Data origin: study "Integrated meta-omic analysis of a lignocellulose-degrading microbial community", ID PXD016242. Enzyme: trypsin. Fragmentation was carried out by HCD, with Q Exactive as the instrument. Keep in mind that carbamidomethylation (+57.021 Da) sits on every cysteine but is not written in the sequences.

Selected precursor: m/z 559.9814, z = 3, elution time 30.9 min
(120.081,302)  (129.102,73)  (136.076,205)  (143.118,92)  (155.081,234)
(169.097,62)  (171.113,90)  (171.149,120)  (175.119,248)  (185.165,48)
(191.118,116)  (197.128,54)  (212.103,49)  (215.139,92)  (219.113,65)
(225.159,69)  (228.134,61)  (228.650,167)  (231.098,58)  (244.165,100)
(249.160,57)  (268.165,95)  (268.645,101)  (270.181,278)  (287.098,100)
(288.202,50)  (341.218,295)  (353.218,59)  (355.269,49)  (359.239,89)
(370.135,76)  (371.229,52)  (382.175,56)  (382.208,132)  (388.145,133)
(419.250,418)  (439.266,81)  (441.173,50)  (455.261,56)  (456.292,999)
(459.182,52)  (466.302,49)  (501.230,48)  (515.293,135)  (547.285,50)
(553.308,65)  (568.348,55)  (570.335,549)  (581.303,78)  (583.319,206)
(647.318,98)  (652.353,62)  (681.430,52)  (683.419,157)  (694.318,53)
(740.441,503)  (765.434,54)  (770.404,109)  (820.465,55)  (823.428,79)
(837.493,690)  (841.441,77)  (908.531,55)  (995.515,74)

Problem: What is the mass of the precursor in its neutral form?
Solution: Neutral mass: 1676.922 Da; formula: (m/z − 1.00728) × 3.

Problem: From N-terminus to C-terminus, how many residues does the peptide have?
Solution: The peptide has 18 residues.

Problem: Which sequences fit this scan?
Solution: LGVLTGGGDAPGLNPAIR (firm)

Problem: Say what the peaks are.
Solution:
175.119: y1
288.202: y2
359.239: y3
456.292: y4
228.650: y4^2
570.335: y5
683.419: y6
740.441: y7
837.493: y8
419.250: y8^2
908.531: y9
171.113: b2
270.181: b3
770.404: b9
841.441: b10
995.515: b12
439.266: y4-NH3
553.308: y5-NH3
820.465: y8-NH3
466.302: b5-H2O
823.428: b10-H2O
143.118: a2
155.081: PG internal
169.097: AP internal
197.128: LT-H2O internal
212.103: NP internal
215.139: LT internal
228.134: LN internal
268.165: PGL internal
287.098: GGGD internal
371.229: GVLT internal
382.208: PGLN internal

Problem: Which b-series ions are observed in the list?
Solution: b2, b3, b9, b10 and b12.

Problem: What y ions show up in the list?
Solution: y1, y2, y3, y4, y5, y6, y7, y8 and y9.

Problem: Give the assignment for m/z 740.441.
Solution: m/z 740.441, ion y7, the last 7 residues (GLNPAIR), charge 1+.

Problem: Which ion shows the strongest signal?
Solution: The annotation at m/z 456.292 is y4, which stands for the last 4 residues (PAIR), charge 1+.